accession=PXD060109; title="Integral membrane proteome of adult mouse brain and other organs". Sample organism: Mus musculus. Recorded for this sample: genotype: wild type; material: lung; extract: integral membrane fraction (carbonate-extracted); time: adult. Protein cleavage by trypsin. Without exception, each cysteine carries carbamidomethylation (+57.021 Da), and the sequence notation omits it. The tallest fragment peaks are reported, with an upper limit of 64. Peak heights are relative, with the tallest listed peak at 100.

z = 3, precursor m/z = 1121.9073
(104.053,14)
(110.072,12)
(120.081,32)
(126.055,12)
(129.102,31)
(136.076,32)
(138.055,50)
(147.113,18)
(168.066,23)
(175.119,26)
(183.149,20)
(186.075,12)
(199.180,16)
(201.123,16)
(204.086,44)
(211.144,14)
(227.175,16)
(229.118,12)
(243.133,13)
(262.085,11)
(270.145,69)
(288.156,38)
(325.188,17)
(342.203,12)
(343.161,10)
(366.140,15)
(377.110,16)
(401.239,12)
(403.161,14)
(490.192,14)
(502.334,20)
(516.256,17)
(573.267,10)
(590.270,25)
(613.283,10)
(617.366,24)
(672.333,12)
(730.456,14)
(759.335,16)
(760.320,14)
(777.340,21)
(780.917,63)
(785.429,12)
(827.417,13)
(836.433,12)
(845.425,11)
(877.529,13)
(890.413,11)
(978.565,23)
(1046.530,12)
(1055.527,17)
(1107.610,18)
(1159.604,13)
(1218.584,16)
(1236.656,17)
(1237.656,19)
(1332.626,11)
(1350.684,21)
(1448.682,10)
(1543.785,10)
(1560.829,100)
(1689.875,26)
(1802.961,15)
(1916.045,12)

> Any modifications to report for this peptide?
Yes, record oxidation on M7.

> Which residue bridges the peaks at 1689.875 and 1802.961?
Delta = 113.086; match: leucine or isoleucine (L/I) (residue mass 113.084).

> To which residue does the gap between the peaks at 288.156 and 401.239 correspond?
The step is 113.083; leucine or isoleucine (L/I) has residue mass 113.084 and matches it.

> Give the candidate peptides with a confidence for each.
SSLLDNM[Oxidation]IGVGDMVLLEPLNEETFIDNLKK
Reliability: confident, 99%

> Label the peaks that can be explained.
imm. M 104.053; imm. F 120.081; y1-H2O 129.102; y1 147.113; internal PL-CO 183.149; internal LL-CO 199.180; internal SL 201.123; internal PL 211.144; internal LL 227.175; internal LD 229.118; internal LE 243.133; internal NM[Oxidation] 262.085; b3-H2O 270.145; b3 288.156; internal PLN 325.188; internal LLD 342.203; internal LDN 343.161; b4 401.239; y4 502.334; b6-NH3 613.283; y5 617.366; y6 730.456; b7-H2O 759.335; b7-NH3 760.320; b7 777.340; y13++ 780.917; y14-H2O++ 836.433; y14++ 845.425; y7 877.529; b8 890.413; y8 978.565; b10 1046.530; y9 1107.610; y20++ 1159.604; b12 1218.584; y10 1236.656; y22++ 1237.656; y11 1350.684; b14 1448.682; y13-NH3 1543.785; y13 1560.829; y14 1689.875; y15 1802.961; y16 1916.045

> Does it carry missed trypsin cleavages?
1 missed, following K29.

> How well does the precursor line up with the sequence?
Using the theoretical m/z of 1121.9069, one obtains an error of +0.3 ppm.

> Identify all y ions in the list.
y1, y4, y5, y6, y7, y8, y9, y10, y11, y13, y14, y15, y16, y20 and y22.

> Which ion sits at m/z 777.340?
The identity of the m/z 777.340 peak is b7: the first 7 residues (SSLLDNM), charge 1+.